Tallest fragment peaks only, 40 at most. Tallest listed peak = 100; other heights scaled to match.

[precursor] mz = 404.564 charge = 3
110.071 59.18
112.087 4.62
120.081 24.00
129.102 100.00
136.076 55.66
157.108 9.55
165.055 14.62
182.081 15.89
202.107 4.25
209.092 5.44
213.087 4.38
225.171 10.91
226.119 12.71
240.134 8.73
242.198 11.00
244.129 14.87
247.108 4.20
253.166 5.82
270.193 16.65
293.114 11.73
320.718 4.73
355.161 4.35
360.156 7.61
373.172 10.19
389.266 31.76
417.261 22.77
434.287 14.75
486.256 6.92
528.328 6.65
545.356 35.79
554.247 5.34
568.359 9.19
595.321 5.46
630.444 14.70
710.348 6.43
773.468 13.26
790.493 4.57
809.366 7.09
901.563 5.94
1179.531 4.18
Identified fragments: immonium Y = 136.076, b4 = 545.356, a3 = 389.266, immonium F = 120.081, b3 = 417.261, b2 = 270.193, y1 = 182.081, DK internal = 244.129, b6 = 773.468, y2-H2O = 293.114, a2 = 242.198, DKE internal = 373.172, IDKE internal = 486.256, b4-NH3 = 528.328, b7 = 901.563, b2-NH3 = 253.166, y4 = 554.247, b5-H2O^2+ = 320.718, immonium R-NH3 = 112.087, DKE-H2O internal = 355.161
First choice: RLFKIDKEY - 0.99
Elemental formula: C57H90N14O15 | Monoisotopic mass: 1210.6710 Da | Explained intensity: 50% | From protein: Diamine acetyltransferase 1 (SAT1, P21673) | Location: 155-163 | Protein's organism: Homo sapiens | Neutral mass: 1210.670 Da

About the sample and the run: Taxon: Homo sapiens. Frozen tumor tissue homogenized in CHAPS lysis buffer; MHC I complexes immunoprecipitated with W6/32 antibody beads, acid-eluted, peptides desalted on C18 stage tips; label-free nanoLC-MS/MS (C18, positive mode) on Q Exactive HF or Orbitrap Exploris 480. Experimental condition: material: lung tumor tissue; clinical group: non-small cell lung carcinoma; extract: MHC class I immunoprecipitation (W6/32), eluted peptides. These are peptides measured without any protease digest.